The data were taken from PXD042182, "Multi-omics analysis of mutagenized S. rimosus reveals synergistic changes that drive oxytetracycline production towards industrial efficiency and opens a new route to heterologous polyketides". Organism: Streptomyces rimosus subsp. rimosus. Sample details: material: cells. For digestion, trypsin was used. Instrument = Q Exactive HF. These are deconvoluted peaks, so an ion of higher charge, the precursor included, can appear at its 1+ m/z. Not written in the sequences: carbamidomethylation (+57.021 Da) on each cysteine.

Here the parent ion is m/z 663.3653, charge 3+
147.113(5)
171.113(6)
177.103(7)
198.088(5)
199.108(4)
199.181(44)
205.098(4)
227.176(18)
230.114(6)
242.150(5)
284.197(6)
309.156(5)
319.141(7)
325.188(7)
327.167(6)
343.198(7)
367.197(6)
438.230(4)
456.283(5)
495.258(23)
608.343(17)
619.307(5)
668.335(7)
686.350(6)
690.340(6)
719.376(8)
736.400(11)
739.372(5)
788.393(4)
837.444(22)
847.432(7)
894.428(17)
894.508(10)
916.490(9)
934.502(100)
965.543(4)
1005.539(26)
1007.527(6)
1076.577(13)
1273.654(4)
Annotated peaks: y1 +K = 147.113, y3 +GY = 367.197, y5 +GA = 495.258, y6 +L = 608.343, y7 +Q = 736.400, y8 +T = 837.444, y9 +P = 934.502, y10 +A = 1005.539, y11 +A = 1076.577, b2 +II = 227.176, b3 +G = 284.197, b5 +AT = 456.283, y7-NH3 = 719.376, y9-H2O = 916.490, y13-H2O = 1273.654, b9-H2O = 894.508, b10-H2O = 965.543, a2 = 199.181, int. IG = 171.113, int. PT = 199.108, int. TQ = 230.114, int. LQ = 242.150, int. PTQ-H2O = 309.156, int. TLQ-H2O = 325.188, int. PTQ = 327.167, int. TLQ = 343.198
Best match: IIGATLQNTAAPTQLGAGYK (confident)
Modifications: none | Elemental formula: C88H146N24O28 | Theoretical neutral mass: 1987.0738 Da | Precursor error: +0.1 ppm | Intensity explained: 81% | Bond coverage: 12 of 19 | Source protein: Succinyl-diaminopimelate desuccinylase (dapE4, A0ABY3ZEZ4) | Order taken from the database: A4-T5, L6-T9, G16-A17, G18-Y19